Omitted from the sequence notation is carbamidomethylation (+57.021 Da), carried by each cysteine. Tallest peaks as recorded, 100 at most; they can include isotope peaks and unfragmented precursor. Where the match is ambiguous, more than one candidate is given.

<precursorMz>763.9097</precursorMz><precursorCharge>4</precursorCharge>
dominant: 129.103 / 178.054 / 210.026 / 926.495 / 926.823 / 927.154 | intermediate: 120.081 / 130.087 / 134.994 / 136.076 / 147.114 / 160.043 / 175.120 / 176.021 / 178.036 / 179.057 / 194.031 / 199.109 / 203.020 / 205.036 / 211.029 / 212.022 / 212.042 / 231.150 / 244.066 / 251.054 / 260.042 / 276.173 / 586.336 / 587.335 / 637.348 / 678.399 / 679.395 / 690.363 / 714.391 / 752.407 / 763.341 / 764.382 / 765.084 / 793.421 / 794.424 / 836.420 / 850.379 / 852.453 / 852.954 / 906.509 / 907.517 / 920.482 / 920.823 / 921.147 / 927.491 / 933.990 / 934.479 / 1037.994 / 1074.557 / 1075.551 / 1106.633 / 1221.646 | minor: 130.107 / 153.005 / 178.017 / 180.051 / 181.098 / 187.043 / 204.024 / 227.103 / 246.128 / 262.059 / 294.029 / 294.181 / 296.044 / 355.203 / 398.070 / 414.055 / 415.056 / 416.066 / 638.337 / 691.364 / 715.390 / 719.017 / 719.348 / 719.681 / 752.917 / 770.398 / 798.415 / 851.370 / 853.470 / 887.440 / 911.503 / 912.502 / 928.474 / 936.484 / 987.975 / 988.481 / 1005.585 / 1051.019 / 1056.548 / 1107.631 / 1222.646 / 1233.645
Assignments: 926.823 [y24+++ 13C], 926.495 [y24+++], 927.154 [y24+++ 13C2], 906.509 [y8], 276.173 [b2], 793.421 [y7], 678.399 [y6], 927.491 [y24+++ 13C3], 120.081 [imm F], 907.517 [y8 13C], 852.954 [b14++ 13C], 852.453 [b14++], 1106.633 [y10], 794.424 [y7 13C], 175.120 [y1], 136.076 [imm Y], 1221.646 [y11], 933.990 [y16++], 1222.646 [y11 13C], 1005.585 [y9], 294.181 [b5++], 1107.631 [y10 13C], 1233.645 [y21++], 355.203 [int PEK]
Proposed peptides: {"FKPTLSQQQKYPEKQDTVIDGSFIVR": "firm"}
Molecular formula: C138H218N36O42
Share of listed intensity explained: 30%
Bonds covered: 11 of 25

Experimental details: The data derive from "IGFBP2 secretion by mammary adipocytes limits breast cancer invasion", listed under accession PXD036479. organism=Homo sapiens. Proteins were subjected to digestion with trypsin. The instrument in this experiment was Q Exactive HF; ions were fragmented by HCD.